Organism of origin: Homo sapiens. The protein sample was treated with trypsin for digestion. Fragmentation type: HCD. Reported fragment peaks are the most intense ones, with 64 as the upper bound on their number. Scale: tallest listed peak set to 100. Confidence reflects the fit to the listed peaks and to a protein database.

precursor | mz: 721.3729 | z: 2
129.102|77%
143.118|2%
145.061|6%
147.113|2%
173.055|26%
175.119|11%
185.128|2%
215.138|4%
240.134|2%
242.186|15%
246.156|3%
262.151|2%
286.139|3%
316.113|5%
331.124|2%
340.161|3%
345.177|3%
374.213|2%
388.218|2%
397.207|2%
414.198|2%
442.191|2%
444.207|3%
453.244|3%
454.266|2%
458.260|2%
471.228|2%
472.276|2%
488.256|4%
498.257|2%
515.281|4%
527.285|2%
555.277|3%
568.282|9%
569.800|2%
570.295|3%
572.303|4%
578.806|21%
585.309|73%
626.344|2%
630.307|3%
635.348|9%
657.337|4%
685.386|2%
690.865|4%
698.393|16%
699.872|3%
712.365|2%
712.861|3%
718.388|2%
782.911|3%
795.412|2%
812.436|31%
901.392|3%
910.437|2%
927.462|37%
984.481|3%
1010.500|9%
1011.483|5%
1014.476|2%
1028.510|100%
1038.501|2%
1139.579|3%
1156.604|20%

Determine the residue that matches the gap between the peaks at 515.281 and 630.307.
The gap is 115.026, which matches aspartate (D), residue mass 115.027.

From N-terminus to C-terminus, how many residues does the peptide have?
Residues: 12.

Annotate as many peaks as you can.
175.119: y1 +R, 246.156: y2 +A, 374.213: y3 +Q, 488.256: y4 +N, 585.309: y5 +P, 698.393: y6 +L, 812.436: y7 +N, 927.462: y8 +D, 1028.510: y9 +T, 1156.604: y10 +K, 578.806: y10(2+), 635.348: y11(2+) +L, 173.055: b1 +(+43.01)-E, 286.139: b2 +L, 515.281: b4 +KT, 630.307: b5 +D, 471.228: y4-17, 568.282: y5-17, 795.412: y7-17, 910.437: y8-17, 1010.500: y9-18, 1011.483: y9-17, 1139.579: y10-17, 569.800: y10-18(2+), 570.295: y10-17(2+), 626.344: y11-18(2+), 397.207: b3-17, 498.257: b4-17, 145.061: a1, 712.365: prec-18(2+), 712.861: prec-17(2+), 242.186: int. LK, 331.124: int. TDN, 340.161: int. PNQ, 345.177: int. KTD, 444.207: int. TDNL, 453.244: int. LPNQ, 458.260: int. LKTD

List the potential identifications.
(+43.01)-ELKTDNLPNQAR - 99%